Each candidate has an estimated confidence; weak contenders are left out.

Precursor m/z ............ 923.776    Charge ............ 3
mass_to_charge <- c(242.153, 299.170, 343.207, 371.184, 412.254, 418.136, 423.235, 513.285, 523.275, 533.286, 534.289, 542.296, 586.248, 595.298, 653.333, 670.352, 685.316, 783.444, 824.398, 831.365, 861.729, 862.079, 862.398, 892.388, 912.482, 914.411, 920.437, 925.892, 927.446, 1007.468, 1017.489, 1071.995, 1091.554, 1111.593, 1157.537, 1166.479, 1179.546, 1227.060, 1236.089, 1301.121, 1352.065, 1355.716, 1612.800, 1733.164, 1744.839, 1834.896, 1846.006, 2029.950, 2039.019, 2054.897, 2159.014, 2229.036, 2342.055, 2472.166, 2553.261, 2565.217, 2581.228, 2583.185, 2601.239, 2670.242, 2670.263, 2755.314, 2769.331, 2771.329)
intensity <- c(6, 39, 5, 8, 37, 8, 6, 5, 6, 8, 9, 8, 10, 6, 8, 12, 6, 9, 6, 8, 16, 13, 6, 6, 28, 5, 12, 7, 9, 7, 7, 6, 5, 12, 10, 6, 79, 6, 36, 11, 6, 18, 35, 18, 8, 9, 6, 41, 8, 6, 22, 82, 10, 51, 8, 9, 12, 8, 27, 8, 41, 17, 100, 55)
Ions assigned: y5 at 533.29 | y6 +H at 670.35 | y7 +I at 783.44 | y8 +Q[Deamidated] at 912.48 | y12 at 1355.72 | y14 +PC[Carbamidomethyl] at 1612.80 | y17 +C[Carbamidomethyl]QE at 2029.95 | y19 +AQ at 2229.04 | y20^2 +E at 1179.55 | y21^2 +L at 1236.09 | y23 +AQ at 2670.24 | b3 +VAQ at 299.17 | b4 +L at 412.25 | b10 at 1157.54 | y6-NH3 at 653.33 | y21-H2O^2 at 1227.06 | y22-H2O at 2581.23 | b6-NH3 at 595.30 | b16-H2O^2 at 920.44 | prec at 2769.33 | internal QL at 242.15
Best hit: VAQLEAQC[Carbamidomethyl]QEPC[Carbamidomethyl]KDTVQ[Deamidated]IHDITGK, high, 90%
Theoretical neutral mass: 2768.3109 Da; Cleavages seen: 11 of 23; Protein match: Fibrinogen gamma chain (FGG, P02679); Protein's organism: Homo sapiens; Observed mass: 2768.306 Da; Order not fixed by the main ion series: A2-Q3, A6-Q7, C8-E10, P11-C12, K13-V16, D20-K24

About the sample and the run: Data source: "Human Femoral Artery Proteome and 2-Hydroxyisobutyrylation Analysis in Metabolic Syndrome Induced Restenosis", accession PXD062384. Sample organism: Homo sapiens. Enzymatic digestion was performed using trypsin. Analysis was carried out on timsTOF Pro. Peaks come from MaxQuant's processed lists, in which most multiply charged fragments are given as 1+.